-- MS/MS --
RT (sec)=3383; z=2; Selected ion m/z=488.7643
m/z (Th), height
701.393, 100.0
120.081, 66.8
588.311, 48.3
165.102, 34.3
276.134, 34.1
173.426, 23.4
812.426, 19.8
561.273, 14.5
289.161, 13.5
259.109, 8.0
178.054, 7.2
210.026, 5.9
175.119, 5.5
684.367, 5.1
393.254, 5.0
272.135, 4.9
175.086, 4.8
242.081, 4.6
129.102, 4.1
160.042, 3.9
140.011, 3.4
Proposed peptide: FQLVAENR
Estimated confidence: very strong, 98%
Also possible: none in contention
Modified residues: none; Calculated monoisotopic mass: 975.5138 Da; Precursor error: +0.3 ppm; Protein: Inter-alpha-trypsin inhibitor heavy chain H2 (ITIH2, P19823); Location: 43-50; Protein's organism: Homo sapiens; Order taken from the database: F1-Q2, V4-E6
Fragment matches:
- 120.081: Imm-F
- 175.119: y1
- 259.109: b2-NH3
- 272.135: y2-NH3
- 276.134: b2
- 289.161: y2
- 588.311: y5
- 684.367: y6-NH3
- 701.393: y6
- 812.426: y7-NH3

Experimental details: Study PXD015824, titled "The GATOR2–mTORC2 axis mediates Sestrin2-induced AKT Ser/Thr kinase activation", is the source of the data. This sample is of Homo sapiens origin. The sample: strain: HepG2; material: cell lysate; extract: anti-Flag pull-down; time: 24 h after adenovirus. Digestion of the proteins employed trypsin. Fragmentation: HCD; instrument: Orbitrap Fusion.